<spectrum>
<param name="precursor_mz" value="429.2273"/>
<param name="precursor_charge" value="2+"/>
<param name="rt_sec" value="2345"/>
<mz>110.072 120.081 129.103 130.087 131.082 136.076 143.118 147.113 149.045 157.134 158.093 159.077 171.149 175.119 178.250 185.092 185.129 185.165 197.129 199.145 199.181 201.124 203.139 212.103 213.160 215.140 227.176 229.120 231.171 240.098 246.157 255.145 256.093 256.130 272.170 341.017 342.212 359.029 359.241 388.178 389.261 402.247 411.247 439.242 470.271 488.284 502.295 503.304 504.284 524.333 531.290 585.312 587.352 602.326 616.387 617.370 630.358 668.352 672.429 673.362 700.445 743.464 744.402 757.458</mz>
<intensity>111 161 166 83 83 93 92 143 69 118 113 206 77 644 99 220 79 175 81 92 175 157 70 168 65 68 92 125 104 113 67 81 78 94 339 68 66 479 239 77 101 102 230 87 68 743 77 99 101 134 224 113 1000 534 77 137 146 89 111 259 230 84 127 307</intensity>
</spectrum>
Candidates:
1. (+42.01)-AAAAENLR	0.99
PTMs: acetylation on the N-terminus; Calculated mass: 856.4403 Da; Intensity explained: 21%
Ion assignments: y1 = 175.119 | y5 = 602.326 | y6 = 673.362 | y4 = 531.290 | b2 = 185.092 | y7 = 744.402 | y1-NH3 = 158.093 | y3 = 402.247 | b3 = 256.130
Likely interfering peptide: TGLVELAR [z=2] - b2 = 159.077 | y2 = 246.157 | y3 = 359.241 | y4 = 488.284 | y5 = 587.352 | y7 = 757.458

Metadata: The material is from Moorella thermoacetica ATCC 39073. Proteomics of the Moorella thermoacetica-CdS photosynthetic biohybrid system, aiming to clarify electron transport, CO2 fixation and energy production. Sample conditions: strain: ATCC 39073. The sample was digested using trypsin. The measurements used Orbitrap Fusion Lumos as the mass spectrometer and HCD for fragmentation.